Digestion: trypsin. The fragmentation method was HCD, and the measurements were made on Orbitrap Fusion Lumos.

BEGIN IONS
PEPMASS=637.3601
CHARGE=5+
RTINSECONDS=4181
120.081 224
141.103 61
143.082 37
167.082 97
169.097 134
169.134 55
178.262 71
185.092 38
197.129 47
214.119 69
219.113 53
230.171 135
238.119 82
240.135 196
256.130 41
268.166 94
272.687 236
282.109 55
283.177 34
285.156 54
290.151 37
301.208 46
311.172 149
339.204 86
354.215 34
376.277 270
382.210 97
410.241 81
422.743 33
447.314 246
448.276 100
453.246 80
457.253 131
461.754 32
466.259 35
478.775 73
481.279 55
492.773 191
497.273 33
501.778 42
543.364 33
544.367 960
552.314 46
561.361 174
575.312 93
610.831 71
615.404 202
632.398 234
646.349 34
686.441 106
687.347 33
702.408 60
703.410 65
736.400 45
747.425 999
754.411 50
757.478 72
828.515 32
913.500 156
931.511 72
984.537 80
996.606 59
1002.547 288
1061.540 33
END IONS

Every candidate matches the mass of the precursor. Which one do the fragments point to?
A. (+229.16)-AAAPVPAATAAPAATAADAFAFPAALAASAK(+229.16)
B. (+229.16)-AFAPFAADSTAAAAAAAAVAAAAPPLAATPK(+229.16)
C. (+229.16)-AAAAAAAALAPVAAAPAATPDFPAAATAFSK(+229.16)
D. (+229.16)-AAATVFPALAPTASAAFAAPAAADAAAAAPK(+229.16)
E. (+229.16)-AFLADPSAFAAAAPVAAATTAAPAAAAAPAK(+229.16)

E
Matched b and y ions per candidate: 3 for A, 3 for B, 2 for C, 8 for D and 16 for E.

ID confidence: 99%
Fragment matches: Imm-F 120.08; internal AP-CO 141.10; internal AA 143.08; internal PS-H2O 167.08; internal AP 169.10; internal PV-CO 169.13; internal PS 185.09; internal PV 197.13; internal AAA 214.12; internal AF 219.11; cleaved tag 230.17; internal PSA-H2O 238.12; internal AAP 240.14; internal PSA 256.13; internal APV 268.17; y3²⁺ 272.69; internal AAAA 285.16; internal AFA 290.15; b1 301.21; internal AAAP 311.17; internal AAPV 339.20; y1 376.28; internal PAAAA 382.21; internal PVAAA 410.24; y2 447.31; b2 448.28; internal PAAAAA 453.25; y3 544.37; b3 561.36; y4 615.40; b4 632.40; y5 686.44; b5 747.43; y6 757.48; y7 828.52; b7-H2O 913.50; b7 931.51; b8-H2O 984.54; y9 996.61; b8 1002.55